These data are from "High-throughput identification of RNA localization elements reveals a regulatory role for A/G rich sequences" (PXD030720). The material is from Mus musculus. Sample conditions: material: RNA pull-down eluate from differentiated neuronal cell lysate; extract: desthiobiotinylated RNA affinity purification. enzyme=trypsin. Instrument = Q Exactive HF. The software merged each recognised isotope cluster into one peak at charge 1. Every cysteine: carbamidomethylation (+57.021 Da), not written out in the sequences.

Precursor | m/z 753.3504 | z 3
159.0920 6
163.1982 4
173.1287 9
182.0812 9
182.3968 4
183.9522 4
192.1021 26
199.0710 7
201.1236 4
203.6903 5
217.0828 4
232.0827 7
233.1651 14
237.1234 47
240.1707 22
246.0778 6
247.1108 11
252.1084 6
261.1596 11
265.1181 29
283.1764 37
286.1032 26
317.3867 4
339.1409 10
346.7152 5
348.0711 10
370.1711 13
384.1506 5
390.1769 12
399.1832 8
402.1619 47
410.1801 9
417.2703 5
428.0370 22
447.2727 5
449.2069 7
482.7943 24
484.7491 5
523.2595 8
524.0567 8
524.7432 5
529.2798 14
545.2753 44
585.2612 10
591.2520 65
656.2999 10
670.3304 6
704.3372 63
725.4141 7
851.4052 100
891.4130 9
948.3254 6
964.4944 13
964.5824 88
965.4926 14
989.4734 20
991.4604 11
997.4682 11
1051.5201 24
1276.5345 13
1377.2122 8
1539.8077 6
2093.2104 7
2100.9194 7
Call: YTPSGQSGAAASESLFISNHAY
P(correct): 90%
Mods: none; Formula: C99H144N26O35; Calculated mass: 2257.0287 Da; Error: +0.3 ppm; Share of listed intensity explained: 42%; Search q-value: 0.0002; Protein: Fructose-bisphosphate aldolase A (Aldoa, P05064); Residues: 343-364; Species: Mus musculus; Residues whose order the peaks leave open: Y1-T2, P3-S4, G5-E13, S18-N19, H20-A21
What each peak is: [(182.0812, "y1"), (237.1234, "a2"), (247.1108, "b2-18"), (265.1181, "b2"), (339.1409, "int. SNH"), (370.1711, "int. PSGQ"), (390.1769, "y3"), (410.1801, "int. SNHA"), (449.2069, "b4"), (591.2520, "y5"), (704.3372, "y6"), (851.4052, "y7"), (964.4944, "y8"), (965.4926, "y8 iso1"), (997.4682, "y20^2"), (1051.5201, "y9"), (1276.5345, "b14-18")]